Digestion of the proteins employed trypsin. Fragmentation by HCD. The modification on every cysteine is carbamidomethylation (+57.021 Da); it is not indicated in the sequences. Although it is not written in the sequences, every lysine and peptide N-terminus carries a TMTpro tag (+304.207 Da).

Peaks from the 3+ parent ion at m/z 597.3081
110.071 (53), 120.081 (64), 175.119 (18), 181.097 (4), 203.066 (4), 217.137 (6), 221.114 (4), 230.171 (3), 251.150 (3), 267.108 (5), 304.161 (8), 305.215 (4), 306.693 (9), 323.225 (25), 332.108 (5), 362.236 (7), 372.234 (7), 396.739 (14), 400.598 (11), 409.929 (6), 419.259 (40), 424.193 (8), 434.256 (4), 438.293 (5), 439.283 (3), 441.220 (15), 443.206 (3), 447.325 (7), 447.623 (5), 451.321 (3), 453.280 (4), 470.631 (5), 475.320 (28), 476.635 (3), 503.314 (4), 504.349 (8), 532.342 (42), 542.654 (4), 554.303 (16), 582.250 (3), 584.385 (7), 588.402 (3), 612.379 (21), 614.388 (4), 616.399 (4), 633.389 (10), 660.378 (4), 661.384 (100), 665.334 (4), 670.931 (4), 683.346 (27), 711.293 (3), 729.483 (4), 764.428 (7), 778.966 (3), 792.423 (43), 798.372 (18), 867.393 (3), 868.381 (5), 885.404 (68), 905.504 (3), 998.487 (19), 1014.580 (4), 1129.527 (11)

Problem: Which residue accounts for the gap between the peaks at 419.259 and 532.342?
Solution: The observed gap, 113.083, agrees with the residue mass of leucine or isoleucine (L/I), 113.084.

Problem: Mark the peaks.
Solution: y1 +R at 175.12 | y2 +E at 304.16 | y3 +H at 441.22 | y3++ at 221.11 | y4 +I at 554.30 | y5 +E at 683.35 | y6 +D at 798.37 | y7 +S at 885.40 | y7++ at 443.21 | y8 +I at 998.49 | y9 +M at 1129.53 | b1 +N at 419.26 | b2 +L at 532.34 | b3 +E at 661.38 | b4 +M at 792.42 | b5 +I at 905.50 | y3-NH3 at 424.19 | y5-H2O at 665.33 | y7-H2O at 867.39 | y7-NH3 at 868.38 | a2 at 504.35 | a3 at 633.39 | a4 at 764.43 | int. SD at 203.07 | int. IH at 251.15 | int. HE at 267.11 | int. SDE at 332.11 | H immonium at 110.07 | intact tag at 305.22

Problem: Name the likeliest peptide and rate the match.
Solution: NLEMISDEIHER [0.99]